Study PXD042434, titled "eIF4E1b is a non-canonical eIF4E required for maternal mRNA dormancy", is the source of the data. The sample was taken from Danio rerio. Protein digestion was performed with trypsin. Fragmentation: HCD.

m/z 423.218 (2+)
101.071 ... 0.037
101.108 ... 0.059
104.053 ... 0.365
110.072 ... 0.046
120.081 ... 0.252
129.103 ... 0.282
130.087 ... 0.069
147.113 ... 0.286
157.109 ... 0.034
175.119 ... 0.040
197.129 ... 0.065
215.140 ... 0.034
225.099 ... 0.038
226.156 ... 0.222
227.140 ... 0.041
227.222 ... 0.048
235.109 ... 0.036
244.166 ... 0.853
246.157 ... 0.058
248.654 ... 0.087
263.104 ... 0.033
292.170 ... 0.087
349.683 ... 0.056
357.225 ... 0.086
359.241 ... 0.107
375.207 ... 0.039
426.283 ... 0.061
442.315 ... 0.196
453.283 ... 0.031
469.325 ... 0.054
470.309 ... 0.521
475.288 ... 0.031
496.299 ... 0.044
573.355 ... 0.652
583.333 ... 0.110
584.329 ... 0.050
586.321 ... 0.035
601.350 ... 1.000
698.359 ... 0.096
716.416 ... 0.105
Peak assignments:
- 175.119: y1
- 246.157: y2
- 359.241: y3
- 496.299: y4
- 248.654: y4²⁺
- 583.333: y5
- 292.170: y5²⁺
- 698.359: y6
- 349.683: y6²⁺
- 263.104: b2
- 157.109: y1-H2O
- 235.109: a2
- 110.072: immonium H
- 120.081: immonium F
Assignment: FDSHIAR - 99%
Formula: C37H56N12O11; Backbone bonds with an ion: 6 of 6; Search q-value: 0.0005; Source protein: Wilms tumor protein homolog (42sp43, A0A8M1NDU3); Protein positions: 150-156; Species: Danio rerio; Measured neutral mass: 844.421 Da; Residues the ladder does not order: none
Probable co-eluting peptide: RVTIMPK (2+, m/z 422.76): y1 147.113, y2 244.166, b3 357.225, y3 375.207, b4 470.309, b5 601.350